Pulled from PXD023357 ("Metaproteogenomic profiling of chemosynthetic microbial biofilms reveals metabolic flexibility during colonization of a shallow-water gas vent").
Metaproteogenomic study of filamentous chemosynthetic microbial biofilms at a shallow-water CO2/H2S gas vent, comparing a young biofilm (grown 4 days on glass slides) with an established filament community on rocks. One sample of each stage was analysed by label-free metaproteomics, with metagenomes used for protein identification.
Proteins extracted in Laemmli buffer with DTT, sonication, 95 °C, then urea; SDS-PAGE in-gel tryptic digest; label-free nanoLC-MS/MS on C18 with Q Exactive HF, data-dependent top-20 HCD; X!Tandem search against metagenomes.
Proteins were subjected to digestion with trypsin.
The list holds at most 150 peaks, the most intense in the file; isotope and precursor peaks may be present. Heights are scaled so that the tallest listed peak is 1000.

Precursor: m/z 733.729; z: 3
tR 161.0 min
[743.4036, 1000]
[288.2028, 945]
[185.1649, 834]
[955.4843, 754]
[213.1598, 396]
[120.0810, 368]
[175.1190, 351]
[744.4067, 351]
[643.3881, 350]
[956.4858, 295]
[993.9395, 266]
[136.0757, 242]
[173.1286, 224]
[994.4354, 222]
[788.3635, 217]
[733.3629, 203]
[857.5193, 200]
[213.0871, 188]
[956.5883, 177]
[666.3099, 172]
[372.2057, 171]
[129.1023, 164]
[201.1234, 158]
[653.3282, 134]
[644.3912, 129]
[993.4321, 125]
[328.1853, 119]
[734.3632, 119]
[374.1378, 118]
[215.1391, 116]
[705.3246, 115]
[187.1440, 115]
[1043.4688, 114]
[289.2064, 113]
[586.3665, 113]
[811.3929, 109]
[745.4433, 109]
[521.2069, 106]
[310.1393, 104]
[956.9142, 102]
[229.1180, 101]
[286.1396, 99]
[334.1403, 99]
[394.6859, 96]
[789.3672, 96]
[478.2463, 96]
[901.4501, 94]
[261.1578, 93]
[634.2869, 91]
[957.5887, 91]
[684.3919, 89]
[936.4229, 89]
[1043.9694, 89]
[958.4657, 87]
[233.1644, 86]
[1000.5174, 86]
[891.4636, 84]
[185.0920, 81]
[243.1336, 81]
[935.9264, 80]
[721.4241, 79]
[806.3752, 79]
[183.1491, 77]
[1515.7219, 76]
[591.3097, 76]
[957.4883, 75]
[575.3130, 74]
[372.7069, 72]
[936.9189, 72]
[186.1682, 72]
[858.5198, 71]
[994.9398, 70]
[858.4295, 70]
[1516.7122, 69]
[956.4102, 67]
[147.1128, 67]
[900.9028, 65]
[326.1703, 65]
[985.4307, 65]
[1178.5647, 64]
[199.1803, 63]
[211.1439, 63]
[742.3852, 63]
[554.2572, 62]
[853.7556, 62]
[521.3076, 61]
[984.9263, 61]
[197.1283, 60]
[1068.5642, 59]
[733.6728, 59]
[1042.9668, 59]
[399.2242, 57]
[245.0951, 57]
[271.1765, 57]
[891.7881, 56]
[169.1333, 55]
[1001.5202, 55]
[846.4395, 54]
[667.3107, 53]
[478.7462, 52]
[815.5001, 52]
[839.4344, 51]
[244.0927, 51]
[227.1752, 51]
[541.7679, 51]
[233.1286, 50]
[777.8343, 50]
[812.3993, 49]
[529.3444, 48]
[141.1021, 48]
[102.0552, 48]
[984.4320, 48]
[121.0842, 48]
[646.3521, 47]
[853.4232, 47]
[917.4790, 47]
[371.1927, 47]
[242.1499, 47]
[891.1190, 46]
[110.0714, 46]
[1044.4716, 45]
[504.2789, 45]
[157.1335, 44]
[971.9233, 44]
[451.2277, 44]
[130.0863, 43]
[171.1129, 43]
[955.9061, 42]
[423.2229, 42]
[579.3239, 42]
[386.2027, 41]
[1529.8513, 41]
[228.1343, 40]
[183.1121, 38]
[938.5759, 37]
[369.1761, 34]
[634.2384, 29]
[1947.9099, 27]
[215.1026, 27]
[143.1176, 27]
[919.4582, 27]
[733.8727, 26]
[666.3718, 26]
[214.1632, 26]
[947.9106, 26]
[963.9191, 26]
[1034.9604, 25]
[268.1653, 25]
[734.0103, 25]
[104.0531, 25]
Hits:
1. IVPMEFLSTLLPDPATLGER, probability 90%
Share of listed intensity explained: 35%
Bond coverage: 9 of 19
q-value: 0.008
Explained peaks:
102.0552	imm. E
104.0531	imm. M
120.0810	imm. F
121.0842	imm. F M+1
175.1190	y1
185.1649	a2
186.1682	a2 M+1
213.1598	b2
214.1632	b2 M+1
310.1393	int. PDP
326.1703	int. LPD
372.2057	y7^2
372.7069	y7^2 M+1
423.2229	int. LPDP
478.2463	y9^2
478.7462	y9^2 M+1
575.3130	y5
646.3521	y6
705.3246	int. PMEFLS
743.4036	y7
744.4067	y7 M+1
858.4295	y8
917.4790	b8
955.4843	y9
956.4858	y9 M+1
957.4883	y9 M+2
1000.5174	b9-H2O
1001.5202	b9-H2O M+1
1068.5642	y10